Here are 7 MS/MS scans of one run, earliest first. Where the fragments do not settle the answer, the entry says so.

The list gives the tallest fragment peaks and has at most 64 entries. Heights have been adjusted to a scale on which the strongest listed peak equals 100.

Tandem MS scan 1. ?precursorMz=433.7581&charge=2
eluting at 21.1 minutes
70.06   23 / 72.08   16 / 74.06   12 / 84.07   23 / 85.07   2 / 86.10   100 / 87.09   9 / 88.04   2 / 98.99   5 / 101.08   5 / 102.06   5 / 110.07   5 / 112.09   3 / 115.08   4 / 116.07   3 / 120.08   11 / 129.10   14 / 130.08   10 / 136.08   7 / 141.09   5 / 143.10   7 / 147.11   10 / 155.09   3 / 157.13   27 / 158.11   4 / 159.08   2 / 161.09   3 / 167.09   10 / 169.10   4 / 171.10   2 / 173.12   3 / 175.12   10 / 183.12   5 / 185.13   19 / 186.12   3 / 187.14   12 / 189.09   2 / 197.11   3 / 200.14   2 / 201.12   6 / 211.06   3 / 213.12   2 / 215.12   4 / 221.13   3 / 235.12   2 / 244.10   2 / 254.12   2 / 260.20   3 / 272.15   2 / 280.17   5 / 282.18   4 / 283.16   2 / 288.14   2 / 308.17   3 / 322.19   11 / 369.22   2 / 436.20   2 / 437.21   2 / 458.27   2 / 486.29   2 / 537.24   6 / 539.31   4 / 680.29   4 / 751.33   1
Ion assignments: none made
Peptide candidates: no reliable match
Neutral mass: 865.502 Da

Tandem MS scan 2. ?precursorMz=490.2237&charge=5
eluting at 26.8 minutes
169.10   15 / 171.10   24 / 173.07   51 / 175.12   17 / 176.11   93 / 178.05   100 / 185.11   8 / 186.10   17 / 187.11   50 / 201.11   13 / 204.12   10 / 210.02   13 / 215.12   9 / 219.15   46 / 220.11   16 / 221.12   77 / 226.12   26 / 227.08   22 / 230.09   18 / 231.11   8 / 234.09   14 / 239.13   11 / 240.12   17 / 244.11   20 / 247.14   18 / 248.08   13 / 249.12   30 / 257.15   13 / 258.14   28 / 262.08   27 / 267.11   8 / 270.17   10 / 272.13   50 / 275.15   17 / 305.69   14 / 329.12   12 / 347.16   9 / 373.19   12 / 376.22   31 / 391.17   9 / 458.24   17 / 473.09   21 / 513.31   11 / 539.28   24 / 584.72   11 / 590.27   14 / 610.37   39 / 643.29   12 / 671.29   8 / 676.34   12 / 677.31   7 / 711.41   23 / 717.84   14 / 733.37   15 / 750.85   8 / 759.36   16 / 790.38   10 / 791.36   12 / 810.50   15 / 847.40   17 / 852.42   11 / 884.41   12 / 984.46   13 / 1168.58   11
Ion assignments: 376.22 y3 | 539.28 y4 | 676.34 y5 | 226.12 y5^3 | 790.38 y6 | 984.46 y7 | 1168.58 y9 | 717.84 y11^2 | 791.36 y12^2 | 884.41 y14^2 | 643.29 y15^3 | 272.13 b3 | 759.36 y12-CH4SO^2 | 852.42 y14-CH4SO^2
Peptide candidates:
* GDVFTC(cam)SVM(ox)HEALH(cam)NHYTQK [weak]
* GDVFTC(cam)SVM(ox)HEALHNH(cam)YTQK [very weak]
These differ only in where the modification sits.
Neutral mass: 2446.082 Da

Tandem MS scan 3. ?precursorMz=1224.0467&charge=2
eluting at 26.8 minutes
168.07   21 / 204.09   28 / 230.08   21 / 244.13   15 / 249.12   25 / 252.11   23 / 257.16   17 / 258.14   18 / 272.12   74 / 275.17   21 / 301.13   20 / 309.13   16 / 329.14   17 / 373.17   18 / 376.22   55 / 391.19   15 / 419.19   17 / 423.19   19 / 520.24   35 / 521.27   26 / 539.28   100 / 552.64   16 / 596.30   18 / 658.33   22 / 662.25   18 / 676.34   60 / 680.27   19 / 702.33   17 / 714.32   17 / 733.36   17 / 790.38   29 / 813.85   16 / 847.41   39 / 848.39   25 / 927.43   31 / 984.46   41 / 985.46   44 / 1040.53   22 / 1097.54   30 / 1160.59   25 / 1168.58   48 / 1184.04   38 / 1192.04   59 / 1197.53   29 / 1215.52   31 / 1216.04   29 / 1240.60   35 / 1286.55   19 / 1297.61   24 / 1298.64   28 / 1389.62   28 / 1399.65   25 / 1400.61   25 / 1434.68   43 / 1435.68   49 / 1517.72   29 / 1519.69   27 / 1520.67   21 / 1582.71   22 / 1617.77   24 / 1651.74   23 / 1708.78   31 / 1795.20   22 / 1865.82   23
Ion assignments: 275.17 y2 | 376.22 y3 | 539.28 y4 | 676.34 y5 | 790.38 y6 | 984.46 y7 | 1097.54 y8 | 1168.58 y9 | 1297.61 y10 | 1434.68 y11 | 272.12 b3 | 419.19 b4 | 520.24 b5 | 680.27 b6 | 258.14 y2-NH3 | 521.27 y4-H2O | 658.33 y5-H2O | 1517.72 y12-CH4SO | 662.25 b6-H2O | 1286.55 b12-CH4SO | 244.13 a3 | 391.19 a4 | 1192.04 p-CH4SO^2 | 1215.52 p-NH3^2 | 985.46 y7 13C | 1435.68 y11 13C
Peptide candidates:
* GDVFTC(cam)SVM(ox)HEALH(cam)NHYTQK [weak]
* GDVFTC(cam)SVM(ox)HEALHNH(cam)YTQK [very weak]
These differ only in where the modification sits.
Neutral mass: 2446.079 Da

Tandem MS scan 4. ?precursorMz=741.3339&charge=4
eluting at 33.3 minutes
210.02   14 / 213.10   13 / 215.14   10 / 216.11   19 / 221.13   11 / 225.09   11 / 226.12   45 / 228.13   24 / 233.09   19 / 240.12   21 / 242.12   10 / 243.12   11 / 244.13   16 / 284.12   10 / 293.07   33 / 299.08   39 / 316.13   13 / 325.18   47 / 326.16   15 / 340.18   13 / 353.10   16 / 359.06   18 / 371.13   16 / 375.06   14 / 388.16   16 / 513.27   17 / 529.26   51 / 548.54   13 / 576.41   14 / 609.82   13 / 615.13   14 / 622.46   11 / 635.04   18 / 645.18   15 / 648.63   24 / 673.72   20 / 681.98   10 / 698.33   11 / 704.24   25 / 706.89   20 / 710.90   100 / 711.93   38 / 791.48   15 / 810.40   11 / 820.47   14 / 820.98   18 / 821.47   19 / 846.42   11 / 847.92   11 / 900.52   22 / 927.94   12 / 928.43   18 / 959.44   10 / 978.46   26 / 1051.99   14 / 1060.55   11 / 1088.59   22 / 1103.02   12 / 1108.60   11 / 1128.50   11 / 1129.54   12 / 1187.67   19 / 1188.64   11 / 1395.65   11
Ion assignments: 326.16 y5^2 | 959.44 y7 | 1129.54 y9 | 1395.65 y11 | 698.33 y11^2 | 847.92 y14^2 | 927.94 y15^2 | 978.46 y16^2 | 1051.99 y17^2 | 388.16 b3 | 371.13 b3-NH3 | 928.43 y15^2 13C
Peptide candidates:
* SNWEAGNTFTC(cam)SVLHEGLH(cam)NHHTEK [very weak]
* SNWEAGNTFTC(cam)SVLHEGLHNHH(cam)TEK [very weak]
* SNWEAGNTFTC(cam)SVLHEGLHNH(cam)HTEK [very weak]
* SNWEAGNTFTC(cam)SVLHEGLHNHHTE(cam)K [very weak]
These differ only in where the modification sits.
Neutral mass: 2961.306 Da

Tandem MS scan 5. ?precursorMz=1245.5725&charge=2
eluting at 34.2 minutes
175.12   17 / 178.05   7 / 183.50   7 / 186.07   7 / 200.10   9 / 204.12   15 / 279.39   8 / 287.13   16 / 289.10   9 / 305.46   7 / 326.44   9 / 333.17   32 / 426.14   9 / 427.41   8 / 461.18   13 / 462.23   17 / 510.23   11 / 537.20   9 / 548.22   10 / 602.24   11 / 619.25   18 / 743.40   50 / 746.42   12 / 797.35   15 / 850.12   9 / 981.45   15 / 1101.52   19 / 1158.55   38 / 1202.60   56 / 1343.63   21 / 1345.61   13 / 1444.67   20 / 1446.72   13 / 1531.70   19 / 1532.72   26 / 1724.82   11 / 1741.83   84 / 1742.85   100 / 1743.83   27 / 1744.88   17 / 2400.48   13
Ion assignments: 175.12 y1 | 462.23 y4 | 743.40 y7 | 1101.52 y10 | 1158.55 y11 | 1343.63 y13 | 1444.67 y14 | 1531.70 y15 | 1741.83 y17 | 287.13 b3 | 548.22 b5 | 619.25 b6 | 1724.82 y17-NH3 | 200.10 AQ internal | 289.10 QC(cam) internal | 461.18 AQC(cam)T internal
Peptide candidates:
* SAQC(cam)TAQPLSTGQGPC(cam)TPALEASR selected as M+2 [moderate]
* SAQC(cam)TAQ(deam)PLSTGQGPC(cam)TPALEASR selected as M+1 [very weak]
A deamidated peptide is hard to tell from a heavier isotope of the unmodified one.
Source protein: Serine/threonine-protein kinase WNK2 (Wnk2, Q3UH66); Neutral mass: 2489.130 Da (M+2 peak)

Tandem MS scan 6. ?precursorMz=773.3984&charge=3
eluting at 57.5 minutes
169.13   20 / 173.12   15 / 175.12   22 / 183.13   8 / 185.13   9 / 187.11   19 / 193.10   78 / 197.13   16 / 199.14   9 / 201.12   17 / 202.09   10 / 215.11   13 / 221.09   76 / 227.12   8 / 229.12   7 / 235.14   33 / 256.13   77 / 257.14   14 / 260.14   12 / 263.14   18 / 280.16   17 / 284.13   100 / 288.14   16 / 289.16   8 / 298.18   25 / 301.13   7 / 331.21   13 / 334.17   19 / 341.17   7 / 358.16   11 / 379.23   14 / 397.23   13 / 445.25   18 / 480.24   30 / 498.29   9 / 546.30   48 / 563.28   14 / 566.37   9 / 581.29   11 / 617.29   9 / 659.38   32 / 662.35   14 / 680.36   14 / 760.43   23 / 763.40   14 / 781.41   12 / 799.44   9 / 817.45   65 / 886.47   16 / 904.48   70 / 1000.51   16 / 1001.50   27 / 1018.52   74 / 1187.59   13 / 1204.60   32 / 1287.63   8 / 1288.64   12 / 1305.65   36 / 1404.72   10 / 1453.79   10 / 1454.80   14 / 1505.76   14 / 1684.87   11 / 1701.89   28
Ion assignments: 175.12 y1 | 331.21 y3 | 445.25 y4 | 546.30 y5 | 659.38 y6 | 760.43 y7 | 817.45 y8 | 904.48 y9 | 1018.52 y10 | 1204.60 y11 | 1305.65 y12 | 1404.72 y13 | 1505.76 y14 | 1701.89 y16 | 221.09 b2 | 617.29 b5 | 799.44 y8-H2O | 886.47 y9-H2O | 1000.51 y10-H2O | 1001.50 y10-NH3 | 1187.59 y11-NH3 | 1287.63 y12-H2O | 1684.87 y16-NH3 | 193.10 a2 | 197.13 PV internal | 201.12 VT internal | 256.13 PE(cam)-CO internal | 280.16 PVT-H2O internal | 284.13 PE(cam) internal | 298.18 PVT internal | 301.13 WN internal | 498.29 PVTVT internal | 581.29 PE(cam)PVT internal | 680.36 PE(cam)PVTV internal | 1288.64 y12-H2O 13C
Peptide candidates:
* GYLPE(cam)PVTVTWNSGTLTNGVR [moderate]
Neutral mass: 2317.173 Da

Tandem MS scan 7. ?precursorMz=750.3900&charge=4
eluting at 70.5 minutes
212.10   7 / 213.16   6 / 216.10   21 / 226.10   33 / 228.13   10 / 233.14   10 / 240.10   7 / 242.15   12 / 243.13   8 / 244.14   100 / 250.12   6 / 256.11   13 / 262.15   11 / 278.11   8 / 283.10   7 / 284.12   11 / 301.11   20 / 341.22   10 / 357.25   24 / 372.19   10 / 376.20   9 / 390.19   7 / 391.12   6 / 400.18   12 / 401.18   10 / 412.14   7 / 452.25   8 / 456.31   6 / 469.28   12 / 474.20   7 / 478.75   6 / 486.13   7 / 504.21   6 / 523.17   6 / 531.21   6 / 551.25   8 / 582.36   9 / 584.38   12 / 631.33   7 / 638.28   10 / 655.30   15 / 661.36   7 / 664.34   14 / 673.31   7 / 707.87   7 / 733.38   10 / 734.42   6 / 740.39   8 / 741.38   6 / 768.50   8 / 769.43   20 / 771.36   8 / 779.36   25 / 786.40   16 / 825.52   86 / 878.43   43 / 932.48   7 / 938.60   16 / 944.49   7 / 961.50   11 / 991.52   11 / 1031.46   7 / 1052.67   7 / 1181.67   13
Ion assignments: 357.25 y3 | 456.31 y4 | 584.38 y5 | 768.50 y7 | 825.52 y8 | 938.60 y9 | 1181.67 y11 | 301.11 b3 | 400.18 b4 | 673.31 b7 | 786.40 b8 | 283.10 b3-H2O | 655.30 b7-H2O | 216.10 a2 | 372.19 a4 | 242.15 LGA internal | 341.22 IQV internal | 504.21 LM(ox)EN internal
Peptide candidates:
* NEGVSSVLLGASN(deam)AEQLM(ox)ENIGAIQVLPK [weak]
* NEGVSSVLLGASNAEQ(deam)LM(ox)ENIGAIQVLPK [very weak]
* NEGVSSVLLGASNAEQLM(ox)ENIGAIQVLPK selected as M+1 [very weak]
A deamidated peptide is hard to tell from a heavier isotope of the unmodified one.
Source protein: Voltage-gated potassium channel subunit beta-2 (Kcnab2, P62482); Neutral mass: 2997.531 Da

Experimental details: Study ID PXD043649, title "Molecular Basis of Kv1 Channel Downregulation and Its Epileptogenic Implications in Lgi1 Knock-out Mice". The sample material stems from Mus musculus. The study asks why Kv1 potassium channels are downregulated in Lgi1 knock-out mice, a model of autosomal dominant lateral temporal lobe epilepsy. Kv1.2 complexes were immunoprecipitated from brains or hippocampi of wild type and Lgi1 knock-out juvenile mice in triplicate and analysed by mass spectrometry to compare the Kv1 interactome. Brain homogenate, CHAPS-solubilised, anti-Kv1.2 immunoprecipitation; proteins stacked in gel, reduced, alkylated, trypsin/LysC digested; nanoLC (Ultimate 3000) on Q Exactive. Experimental condition: extract: anti-Kv1.2 immunoprecipitate (CHAPS-solubilised). Digestion of the proteins employed trypsin. Note that the instrument was Q Exactive.